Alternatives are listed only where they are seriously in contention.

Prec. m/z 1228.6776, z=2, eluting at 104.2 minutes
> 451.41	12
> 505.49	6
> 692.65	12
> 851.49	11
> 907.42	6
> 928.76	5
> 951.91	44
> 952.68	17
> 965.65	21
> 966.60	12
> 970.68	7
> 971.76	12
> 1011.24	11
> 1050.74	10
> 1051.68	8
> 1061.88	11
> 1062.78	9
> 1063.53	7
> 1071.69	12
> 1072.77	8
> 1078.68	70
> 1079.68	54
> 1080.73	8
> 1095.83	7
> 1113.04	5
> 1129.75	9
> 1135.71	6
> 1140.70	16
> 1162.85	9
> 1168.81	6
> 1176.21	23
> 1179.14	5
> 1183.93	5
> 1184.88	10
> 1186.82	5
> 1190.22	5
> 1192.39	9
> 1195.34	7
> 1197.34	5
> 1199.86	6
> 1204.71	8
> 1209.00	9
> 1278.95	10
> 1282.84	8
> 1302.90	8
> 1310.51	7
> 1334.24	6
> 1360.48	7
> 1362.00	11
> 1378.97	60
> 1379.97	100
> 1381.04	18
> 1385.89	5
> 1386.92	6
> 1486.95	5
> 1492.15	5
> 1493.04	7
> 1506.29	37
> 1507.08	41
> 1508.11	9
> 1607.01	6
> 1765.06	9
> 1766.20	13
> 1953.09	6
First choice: [+304.2071]-TVC[+57.0215]GENLPPLTYDQLK[+304.2071] (confidence 0.99)
Chemical formula: C97[13C]14H180N22[15N]4O33S; Monoisotopic mass: 2455.3278 Da; Mass error: +5.2 ppm; Share of listed intensity explained: 36%; Bonds covered: 9 of 15; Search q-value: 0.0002; Protein: Lanosterol 14-alpha demethylase (CYP51A1, Q16850); Organism: Homo sapiens
Explained peaks: 1078.68 b7, 1378.97 y9, 1079.68 b7 13C, 965.65 b6, 966.60 b6 13C, 692.65 y3, 1071.69 y6, 451.41 y1, 851.49 b5, 1050.74 a7, 1184.88 y7, 1765.06 b13, 1072.77 y6 13C, 970.68 y5, 505.49 b2, 1492.15 y10, 1385.89 b10, 1486.95 b11

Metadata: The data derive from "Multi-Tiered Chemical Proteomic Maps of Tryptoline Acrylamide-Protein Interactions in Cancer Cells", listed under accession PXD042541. Organism(s): Homo sapiens. Sample conditions: strain: Ramos; material: cells. Enzymatic digestion was performed using trypsin. These are CID spectra. Fragment masses are of low resolution, good to about 0.5 m/z.